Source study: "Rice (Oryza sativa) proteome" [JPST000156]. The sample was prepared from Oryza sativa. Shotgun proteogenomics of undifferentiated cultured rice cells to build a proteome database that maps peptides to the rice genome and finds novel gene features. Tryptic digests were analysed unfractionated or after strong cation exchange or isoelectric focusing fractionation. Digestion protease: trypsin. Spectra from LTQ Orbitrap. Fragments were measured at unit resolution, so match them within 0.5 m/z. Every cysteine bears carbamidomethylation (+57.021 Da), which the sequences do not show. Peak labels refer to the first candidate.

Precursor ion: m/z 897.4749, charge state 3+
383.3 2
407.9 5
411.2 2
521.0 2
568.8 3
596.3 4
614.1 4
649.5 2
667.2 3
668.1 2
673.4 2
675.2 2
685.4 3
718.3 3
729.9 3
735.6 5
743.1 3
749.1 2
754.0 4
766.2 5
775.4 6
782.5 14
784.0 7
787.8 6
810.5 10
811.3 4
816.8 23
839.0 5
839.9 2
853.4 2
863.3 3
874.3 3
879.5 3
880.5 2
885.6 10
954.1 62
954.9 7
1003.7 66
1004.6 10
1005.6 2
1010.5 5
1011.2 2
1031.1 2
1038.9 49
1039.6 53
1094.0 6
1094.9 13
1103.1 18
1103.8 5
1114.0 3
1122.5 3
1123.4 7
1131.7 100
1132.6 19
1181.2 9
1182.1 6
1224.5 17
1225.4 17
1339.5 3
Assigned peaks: 673.4 -> y6, 810.5 -> y7, 1010.5 -> y9, 1123.4 -> y10, 718.3 -> y14²⁺, 754.0 -> y15²⁺, 782.5 -> y16²⁺, 839.0 -> y17²⁺, 954.1 -> y19²⁺, 1003.7 -> y20²⁺, 1038.9 -> y21²⁺, 1103.1 -> y22²⁺, 1131.7 -> y23²⁺, 1181.2 -> y24²⁺, 1224.5 -> y25²⁺, 816.8 -> y25³⁺, 614.1 -> b6, 596.3 -> b6-H2O, 667.2 -> b7-H2O, 766.2 -> b8-H2O, 775.4 -> b17-H2O²⁺
Ranking:
1. LESVGQAVDDLGAAAAVLLSHANEALR (firm)
Chemical formula: C115H192N34O40
Error: -0.2 ppm
Explained intensity: 65%